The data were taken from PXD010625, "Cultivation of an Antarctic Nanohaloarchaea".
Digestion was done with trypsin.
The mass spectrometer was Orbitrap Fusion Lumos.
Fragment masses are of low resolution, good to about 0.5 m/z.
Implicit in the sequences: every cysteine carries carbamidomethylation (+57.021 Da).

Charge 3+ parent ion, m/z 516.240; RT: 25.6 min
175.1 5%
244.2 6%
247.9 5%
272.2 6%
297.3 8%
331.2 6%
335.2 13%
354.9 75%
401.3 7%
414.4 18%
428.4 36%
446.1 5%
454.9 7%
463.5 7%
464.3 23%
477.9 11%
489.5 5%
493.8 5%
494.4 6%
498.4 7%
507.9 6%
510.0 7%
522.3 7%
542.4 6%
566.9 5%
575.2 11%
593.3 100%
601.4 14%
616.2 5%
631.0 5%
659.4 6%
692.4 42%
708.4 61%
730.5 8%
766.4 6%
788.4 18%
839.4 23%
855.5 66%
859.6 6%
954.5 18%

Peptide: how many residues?
Number of residues: 12.

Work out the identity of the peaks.
y1	175.1
y2	335.2
y3	464.3
y4	593.3
y5	692.4
y6	839.4
y7	954.5
b4	522.3
b6	708.4
b6²⁺	354.9
b7	855.5
b7²⁺	428.4
b9²⁺	542.4
y4-H2O	575.2
y7²⁺ or b8²⁺	477.9

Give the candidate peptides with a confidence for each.
HREVADFVEECR
Confidence in the match: very strong, 99%

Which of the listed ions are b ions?
b4, b6, b7 and b9.

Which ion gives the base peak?
m/z 593.3: y4, the last 4 residues (EECR), charge 1+.